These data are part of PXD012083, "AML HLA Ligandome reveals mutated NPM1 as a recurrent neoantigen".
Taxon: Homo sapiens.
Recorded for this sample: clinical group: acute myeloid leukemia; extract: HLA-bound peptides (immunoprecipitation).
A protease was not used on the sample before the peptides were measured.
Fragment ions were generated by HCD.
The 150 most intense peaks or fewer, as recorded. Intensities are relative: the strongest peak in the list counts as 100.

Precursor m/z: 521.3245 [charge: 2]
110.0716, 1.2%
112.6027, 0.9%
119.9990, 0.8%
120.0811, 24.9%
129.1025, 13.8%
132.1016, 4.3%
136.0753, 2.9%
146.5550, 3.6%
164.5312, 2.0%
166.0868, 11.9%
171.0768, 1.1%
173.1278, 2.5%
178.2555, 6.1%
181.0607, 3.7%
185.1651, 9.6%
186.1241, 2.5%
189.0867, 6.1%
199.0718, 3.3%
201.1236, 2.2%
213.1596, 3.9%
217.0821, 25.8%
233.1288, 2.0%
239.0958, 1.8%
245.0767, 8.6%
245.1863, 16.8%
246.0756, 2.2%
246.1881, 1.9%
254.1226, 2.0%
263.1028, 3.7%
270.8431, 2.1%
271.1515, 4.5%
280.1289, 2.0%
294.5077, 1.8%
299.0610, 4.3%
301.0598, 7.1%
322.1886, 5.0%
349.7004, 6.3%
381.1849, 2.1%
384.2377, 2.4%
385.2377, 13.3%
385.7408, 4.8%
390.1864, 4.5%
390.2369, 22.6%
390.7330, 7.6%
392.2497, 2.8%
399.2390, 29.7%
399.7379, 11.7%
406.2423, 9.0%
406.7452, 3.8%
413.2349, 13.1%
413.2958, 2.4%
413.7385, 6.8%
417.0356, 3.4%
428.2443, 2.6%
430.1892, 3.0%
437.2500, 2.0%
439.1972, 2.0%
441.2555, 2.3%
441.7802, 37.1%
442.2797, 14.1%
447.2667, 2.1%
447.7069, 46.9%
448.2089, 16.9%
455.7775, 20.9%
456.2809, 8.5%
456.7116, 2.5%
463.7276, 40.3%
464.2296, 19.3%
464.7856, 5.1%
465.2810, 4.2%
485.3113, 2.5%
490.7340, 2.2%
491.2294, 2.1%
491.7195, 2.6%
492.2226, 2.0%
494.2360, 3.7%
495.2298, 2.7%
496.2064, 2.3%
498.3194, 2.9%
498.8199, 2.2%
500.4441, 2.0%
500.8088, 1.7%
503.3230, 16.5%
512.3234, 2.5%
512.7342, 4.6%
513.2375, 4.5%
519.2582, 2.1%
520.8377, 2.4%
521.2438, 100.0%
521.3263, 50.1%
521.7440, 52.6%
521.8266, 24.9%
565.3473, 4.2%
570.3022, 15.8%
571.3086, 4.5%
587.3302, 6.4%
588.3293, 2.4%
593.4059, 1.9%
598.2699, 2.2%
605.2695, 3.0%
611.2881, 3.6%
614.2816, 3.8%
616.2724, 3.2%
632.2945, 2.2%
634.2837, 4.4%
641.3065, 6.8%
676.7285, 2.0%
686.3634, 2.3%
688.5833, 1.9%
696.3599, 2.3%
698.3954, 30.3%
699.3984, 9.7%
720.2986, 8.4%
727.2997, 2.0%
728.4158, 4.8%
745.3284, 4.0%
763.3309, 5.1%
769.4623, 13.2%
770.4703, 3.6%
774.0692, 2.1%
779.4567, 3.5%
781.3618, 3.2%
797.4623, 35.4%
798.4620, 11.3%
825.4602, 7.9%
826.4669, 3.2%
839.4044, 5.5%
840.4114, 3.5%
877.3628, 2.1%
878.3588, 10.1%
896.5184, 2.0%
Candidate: NRLGEKVIL
Match probability: 0.99
Precursor error: +0.2 ppm
Share of listed intensity explained: 27%
Cleavages seen: 7 of 8
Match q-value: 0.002
From protein: General transcription factor II-I repeat domain-containing protein 1 (GTF2IRD1, Q9UHL9)
Residues: 794-802
Observed mass: 1040.634 Da
Order taken from the database: N1-R2
Fragment ions: parent^2 521.3263; b7 797.4623; b6 698.3954; b7^2 399.2390; parent^2 iso1 521.8266; b8^2 455.7775; y2 245.1863; b5 570.3022; b7^2 iso1 399.7379; b7 iso1 798.4620; b6 iso1 699.3984; b8^2 iso1 456.2809; b6^2 349.7004; b2 271.1515; b5 iso1 571.3086; y1 132.1016; b7-H2O 779.4567; parent-H2O^2 512.3234; b3 384.2377; b4 441.2555; b8-NH3^2 447.2667; b2-NH3 254.1226; y2 iso1 246.1881